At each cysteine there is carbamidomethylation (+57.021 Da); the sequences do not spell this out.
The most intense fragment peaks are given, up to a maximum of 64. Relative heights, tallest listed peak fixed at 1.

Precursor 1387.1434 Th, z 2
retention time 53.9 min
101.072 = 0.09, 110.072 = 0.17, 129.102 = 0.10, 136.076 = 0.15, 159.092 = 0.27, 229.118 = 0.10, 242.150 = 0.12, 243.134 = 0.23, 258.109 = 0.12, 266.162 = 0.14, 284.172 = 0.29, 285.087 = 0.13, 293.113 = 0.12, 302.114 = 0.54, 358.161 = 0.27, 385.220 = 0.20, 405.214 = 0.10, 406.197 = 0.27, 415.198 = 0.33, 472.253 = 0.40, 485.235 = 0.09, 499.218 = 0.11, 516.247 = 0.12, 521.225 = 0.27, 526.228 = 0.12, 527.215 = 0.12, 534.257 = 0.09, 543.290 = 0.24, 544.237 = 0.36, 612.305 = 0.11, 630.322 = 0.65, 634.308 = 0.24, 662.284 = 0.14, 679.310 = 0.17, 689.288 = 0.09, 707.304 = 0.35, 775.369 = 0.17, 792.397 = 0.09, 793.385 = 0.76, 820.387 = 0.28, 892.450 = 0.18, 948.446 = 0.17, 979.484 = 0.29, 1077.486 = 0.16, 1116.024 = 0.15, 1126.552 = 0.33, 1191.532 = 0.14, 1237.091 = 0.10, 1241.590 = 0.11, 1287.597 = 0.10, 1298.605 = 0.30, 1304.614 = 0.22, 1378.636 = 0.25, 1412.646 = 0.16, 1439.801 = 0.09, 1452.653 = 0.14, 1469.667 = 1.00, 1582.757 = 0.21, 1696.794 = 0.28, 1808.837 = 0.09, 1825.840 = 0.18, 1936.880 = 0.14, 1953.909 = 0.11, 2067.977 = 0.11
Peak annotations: 284.172: y(2) +HK, 385.220: y(3) +T, 472.253: y(4) +S, 543.290: y(5) +A, 630.322: y(6) +S, 793.385: y(7) +Y, 892.450: y(8) +V, 979.484: y(9) +S, 1126.552: y(10) +F, 1241.590: y(11) +D, 1298.605: y(12) +G, 1412.646: y(13) +N, 1469.667: y(14) +G, 1582.757: y(15) +I, 1696.794: y(16) +N, 1825.840: y(17) +E, 1953.909: y(18) +Q, 302.114: b(2) +WD, 415.198: b(3) +L, 544.237: b(4) +E, 707.304: b(5) +Y, 820.387: b(6) +L, 948.446: b(7) +Q, 1077.486: b(8) +E, 1191.532: b(9) +N, 1304.614: b(10) +I, 129.102: y(1)-H2O, 266.162: y(2)-H2O, 612.305: y(6)-H2O, 775.369: y(7)-H2O, 1452.653: y(14)-NH3, 1936.880: y(18)-NH3, 526.228: b(4)-H2O, 689.288: b(5)-H2O, 1287.597: b(10)-NH3, 516.247: a(4), 679.310: a(5), 792.397: a(6), 1378.636: parent-NH3++, 229.118: int DL, 242.150: int LQ, 243.134: int LE, 258.109: int QE, 293.113: int EY, 358.161: int DLE, 405.214: int YLQ, 406.197: int LEY, 485.235: int LQEN, 521.225: int DLEY, 534.257: int EYLQ, 101.072: immonium Q, 110.072: immonium H, 136.076: immonium Y, 159.092: immonium W
ID: WDLEYLQENIGNGDFSVYSASTHK (confident)
PTMs: none; Chemical formula: C124H177N31O42; Precursor mass error: +2.0 ppm; Protein's organism: Homo sapiens; Measured neutral mass: 2772.272 Da; Order not shown by the fragments: W1-D2, H23-K24

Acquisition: Derived from Homo sapiens. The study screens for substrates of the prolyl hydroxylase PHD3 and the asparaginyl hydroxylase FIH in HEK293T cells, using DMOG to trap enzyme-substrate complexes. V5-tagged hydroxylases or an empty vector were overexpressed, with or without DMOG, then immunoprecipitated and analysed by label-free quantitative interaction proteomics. Sample details: strain: HEK293T; medium: DMEM with 10% fetal calf serum and 2 mM glutamine; method: Q Exactive, HCD, label-free. Digest: trypsin. Method used for fragmentation: HCD.